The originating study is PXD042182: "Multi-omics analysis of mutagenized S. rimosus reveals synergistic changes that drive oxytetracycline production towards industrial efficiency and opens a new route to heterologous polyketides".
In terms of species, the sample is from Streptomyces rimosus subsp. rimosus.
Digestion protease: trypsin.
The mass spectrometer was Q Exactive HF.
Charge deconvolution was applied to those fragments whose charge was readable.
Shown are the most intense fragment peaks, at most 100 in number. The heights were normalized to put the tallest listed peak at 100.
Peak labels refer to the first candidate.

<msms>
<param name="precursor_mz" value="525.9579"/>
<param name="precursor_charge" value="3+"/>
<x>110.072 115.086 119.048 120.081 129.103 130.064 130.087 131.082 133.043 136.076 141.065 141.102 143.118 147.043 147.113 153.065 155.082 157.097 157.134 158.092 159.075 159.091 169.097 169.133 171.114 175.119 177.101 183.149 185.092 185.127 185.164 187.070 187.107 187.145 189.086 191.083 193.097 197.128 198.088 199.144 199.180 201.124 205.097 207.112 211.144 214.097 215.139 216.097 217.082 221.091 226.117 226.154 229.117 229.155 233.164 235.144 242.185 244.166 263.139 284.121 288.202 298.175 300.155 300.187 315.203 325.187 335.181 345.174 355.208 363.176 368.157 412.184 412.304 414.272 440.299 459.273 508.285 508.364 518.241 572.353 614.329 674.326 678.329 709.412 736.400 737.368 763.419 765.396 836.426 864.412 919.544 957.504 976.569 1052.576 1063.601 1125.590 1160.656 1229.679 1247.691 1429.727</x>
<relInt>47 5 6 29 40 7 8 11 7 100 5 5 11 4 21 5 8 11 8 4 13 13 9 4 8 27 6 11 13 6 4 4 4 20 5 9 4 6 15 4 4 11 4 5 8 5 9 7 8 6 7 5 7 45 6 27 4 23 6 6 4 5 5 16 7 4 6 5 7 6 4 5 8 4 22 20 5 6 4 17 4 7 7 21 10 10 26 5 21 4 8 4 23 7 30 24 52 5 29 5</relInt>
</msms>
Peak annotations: y1 (175.119) | y2 (288.202) | y4 (459.273) | y5 (572.353) | y6 (709.412) | y6²⁺ (355.208) | y8 (919.544) | y9 (976.569) | y10 (1063.601) | y11 (1160.656) | y12 (1247.691) | b2 (159.075) | b3 (216.097) | y1-NH3 (158.092) | y12-H2O (1229.679) | b2-H2O (141.065) | b3-H2O (198.088) | a2 (131.082) | internal LSP (298.175) | imm H (110.072)
Interpretation: ASGLSPSGPIHLGNLR - almost certain, 99%
Molecular formula: C68H114N22O21 | Calculated mass: 1574.8529 Da | Matched intensity: 29% | Bond coverage: 12 of 15 | Source protein: Lysine--tRNA ligase (lysS, A0ABY3Z3N2) | Protein's organism: Streptomyces rimosus | Peptide ends: one end was not made by the enzyme | Order taken from the database: A1-S2, P9-I10, G13-N14